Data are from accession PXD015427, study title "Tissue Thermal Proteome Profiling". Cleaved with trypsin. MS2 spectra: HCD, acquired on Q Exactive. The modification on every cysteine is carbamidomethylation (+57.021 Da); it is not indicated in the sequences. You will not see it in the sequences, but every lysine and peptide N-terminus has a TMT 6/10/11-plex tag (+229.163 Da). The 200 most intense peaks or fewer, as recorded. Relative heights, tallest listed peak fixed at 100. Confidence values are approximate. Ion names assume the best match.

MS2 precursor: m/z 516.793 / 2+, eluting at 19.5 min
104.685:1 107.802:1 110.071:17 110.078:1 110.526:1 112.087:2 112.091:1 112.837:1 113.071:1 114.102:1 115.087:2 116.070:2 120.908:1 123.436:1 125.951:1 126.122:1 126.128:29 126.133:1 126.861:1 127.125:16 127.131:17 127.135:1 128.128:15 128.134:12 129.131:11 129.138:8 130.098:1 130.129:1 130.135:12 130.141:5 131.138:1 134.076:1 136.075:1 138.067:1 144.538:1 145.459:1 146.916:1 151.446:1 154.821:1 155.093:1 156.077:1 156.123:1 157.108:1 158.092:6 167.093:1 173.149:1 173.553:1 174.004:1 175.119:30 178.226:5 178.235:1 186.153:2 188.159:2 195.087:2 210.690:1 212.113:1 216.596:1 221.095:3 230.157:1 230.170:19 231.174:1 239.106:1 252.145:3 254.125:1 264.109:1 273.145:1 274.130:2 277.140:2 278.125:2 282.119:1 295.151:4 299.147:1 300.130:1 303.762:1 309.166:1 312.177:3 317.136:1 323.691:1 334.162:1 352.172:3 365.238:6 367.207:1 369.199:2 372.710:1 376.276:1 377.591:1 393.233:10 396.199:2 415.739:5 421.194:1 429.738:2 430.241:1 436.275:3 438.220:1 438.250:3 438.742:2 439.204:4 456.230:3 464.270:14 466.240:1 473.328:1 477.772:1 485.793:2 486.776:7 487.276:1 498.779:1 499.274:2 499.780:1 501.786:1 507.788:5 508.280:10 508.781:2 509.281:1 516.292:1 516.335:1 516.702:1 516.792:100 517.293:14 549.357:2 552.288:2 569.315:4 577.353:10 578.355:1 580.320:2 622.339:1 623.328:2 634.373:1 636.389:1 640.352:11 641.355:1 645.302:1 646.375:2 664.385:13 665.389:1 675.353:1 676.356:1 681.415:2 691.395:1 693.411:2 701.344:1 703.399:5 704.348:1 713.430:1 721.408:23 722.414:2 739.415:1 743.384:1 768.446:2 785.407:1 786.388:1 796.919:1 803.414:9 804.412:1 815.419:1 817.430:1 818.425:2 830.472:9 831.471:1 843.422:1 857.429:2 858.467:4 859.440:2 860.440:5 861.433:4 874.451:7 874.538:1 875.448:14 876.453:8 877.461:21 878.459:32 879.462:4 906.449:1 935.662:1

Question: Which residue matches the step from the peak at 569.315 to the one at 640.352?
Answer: The gap equals 71.037 and corresponds to alanine (A), which has a residue mass of 71.037.

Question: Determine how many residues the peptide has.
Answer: Residues: 7.

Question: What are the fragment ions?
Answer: y(1) 175.119, y(2) 312.177, y(3) 369.199, y(4) 456.230, y(5) 569.315, y(6) 640.352, b(1) 393.233, b(2) 464.270, b(3) 577.353, b(4) 664.385, b(5) 721.408, b(6) 858.467, b(6)++ 429.738, y(1)-H2O 157.108, y(1)-NH3 158.092, y(2)-NH3 295.151, y(3)-NH3 352.172, y(4)-H2O 438.220, y(4)-NH3 439.204, y(5)-NH3 552.288, y(6)-H2O 622.339, y(6)-NH3 623.328, b(4)-H2O 646.375, b(5)-H2O 703.399, a(1) 365.238, a(2) 436.275, a(3) 549.357, a(4) 636.389, a(5) 693.411, a(6) 830.472, p-H2O++ 507.788, p-NH3++ 508.280, p++ 516.792, internal-GH-CO 167.093, internal-GH 195.087, internal-SGH-H2O 264.109, internal-SGH 282.119, H immonium 110.071, R-NH3 immonium 112.087, Y immonium 136.075, whole tag 230.170, tag reporter 126.122, tag reporter 126.128, tag reporter 126.133, tag reporter 127.125, tag reporter 127.131, tag reporter 127.135, tag reporter 128.128, tag reporter 128.134, tag reporter 129.131, tag reporter 129.138, tag reporter 130.129, tag reporter 130.135, tag reporter 130.141, tag reporter 131.138, whole tag isotope 231.174, b(6)++ isotope 430.241, p-NH3++ isotope 508.781, p-NH3++ 2nd isotope 509.281, p++ isotope 517.293, b(3) isotope 578.355, y(6) isotope 641.355, b(4) isotope 665.389, b(5) isotope 722.414, a(6) isotope 831.471

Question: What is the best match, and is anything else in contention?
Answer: YALSGHR, 99%

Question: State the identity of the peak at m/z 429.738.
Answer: The ion b(6)++ accounts for m/z 429.738: the first 6 residues (YALSGH), charge 2+.

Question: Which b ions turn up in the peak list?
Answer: b1, b2, b3, b4, b5 and b6.